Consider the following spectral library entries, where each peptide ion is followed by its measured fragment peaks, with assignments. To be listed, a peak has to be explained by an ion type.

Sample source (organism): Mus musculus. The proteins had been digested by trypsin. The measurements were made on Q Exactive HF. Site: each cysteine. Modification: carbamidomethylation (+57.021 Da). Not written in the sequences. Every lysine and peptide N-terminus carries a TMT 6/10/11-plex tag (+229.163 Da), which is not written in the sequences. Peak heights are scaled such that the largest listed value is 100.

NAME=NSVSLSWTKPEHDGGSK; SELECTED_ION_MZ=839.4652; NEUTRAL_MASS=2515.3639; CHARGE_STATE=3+
│ Mass │ abundance │ annotation │
│ 110.072 │ 6 │ immonium H │
│ 159.092 │ 4 │ immonium W │
│ 230.171 │ 100 │ cleaved tag │
│ 316.218 │ 5 │ a1 │
│ 344.214 │ 14 │ b1 │
│ 376.276 │ 10 │ y1 │
│ 403.251 │ 7 │ a2 │
│ 415.223 │ 4 │ y6++ │
│ 431.246 │ 20 │ b2 │
│ 463.309 │ 5 │ y2 │
│ 502.320 │ 8 │ a3 │
│ 520.331 │ 4 │ y3 │
│ 530.314 │ 13 │ b3 │
│ 577.352 │ 43 │ y4 │
│ 599.335 │ 3 │ b4-H2O │
│ 617.347 │ 18 │ b4 │
│ 692.379 │ 18 │ y5 │
│ 702.435 │ 4 │ a5 │
│ 712.419 │ 4 │ b5-H2O │
│ 722.423 │ 3 │ b9-H2O++ │
│ 730.433 │ 10 │ b5 │
│ 731.430 │ 11 │ b9++ │
│ 757.424 │ 4 │ y10++ │
│ 799.451 │ 5 │ b6-H2O │
│ 817.464 │ 16 │ b6 │
│ 829.440 │ 15 │ y6 │
│ 833.460 │ 3 │ precursor-H2O+++ │
│ 844.475 │ 6 │ b11++ │
│ 893.978 │ 3 │ y12++ │
│ 894.485 │ 4 │ y12++ isotope │
│ 958.489 │ 3 │ y7 │
│ 970.519 │ 5 │ b13++ │
│ 975.544 │ 3 │ a7 │
│ 985.527 │ 5 │ b7-H2O │
│ 994.035 │ 3 │ y14++ │
│ 1003.540 │ 3 │ b7 │
│ 1037.524 │ 3 │ y8-H2O │
│ 1055.534 │ 35 │ y8 │
│ 1086.575 │ 3 │ b8-H2O │
│ 1087.587 │ 4 │ b8-H2O isotope │
│ 1104.593 │ 6 │ b8 │
ID confidence: 99%

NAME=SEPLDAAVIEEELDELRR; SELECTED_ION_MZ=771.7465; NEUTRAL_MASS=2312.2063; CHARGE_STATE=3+
│ Mass │ abundance │ annotation │
│ 102.056 │ 14 │ immonium E │
│ 112.087 │ 17 │ immonium R-NH3 │
│ 158.093 │ 8 │ y1-NH3 │
│ 175.119 │ 82 │ y1 │
│ 187.072 │ 7 │ internal-DA │
│ 215.140 │ 8 │ internal-IE-CO │
│ 222.656 │ 12 │ y3++ │
│ 230.171 │ 55 │ cleaved tag │
│ 241.083 │ 7 │ internal-EE-H2O │
│ 242.151 │ 8 │ internal-AAV │
│ 243.135 │ 10 │ internal-IE │
│ 245.077 │ 7 │ internal-DE │
│ 259.093 │ 11 │ internal-EE │
│ 278.172 │ 8 │ y4-H2O++ │
│ 287.177 │ 42 │ y4++ │
│ 317.203 │ 22 │ b1 │
│ 326.171 │ 39 │ internal-PLD │
│ 397.208 │ 10 │ internal-PLDA │
│ 401.232 │ 8 │ y6++ │
│ 418.251 │ 27 │ a2 │
│ 427.278 │ 8 │ y3-NH3 │
│ 444.306 │ 9 │ y3 │
│ 446.246 │ 82 │ b2 │
│ 457.247 │ 14 │ y7-NH3++ │
│ 468.248 │ 10 │ internal-PLDAA │
│ 530.277 │ 9 │ y8++ │
│ 543.299 │ 24 │ b3 │
│ 556.322 │ 13 │ y4-NH3 │
│ 573.348 │ 16 │ y4 │
│ 628.389 │ 8 │ a4 │
│ 656.383 │ 14 │ b4 │
│ 671.350 │ 11 │ y5-NH3 │
│ 842.447 │ 72 │ b6 │
│ 913.485 │ 100 │ b7 │
│ 934.493 │ 8 │ y16++ │
│ 1012.554 │ 31 │ b8 │
│ 1042.523 │ 11 │ y8-NH3 │
│ 1171.567 │ 16 │ y9-NH3 │
│ 1284.646 │ 11 │ y10-NH3 │
ID confidence: 99%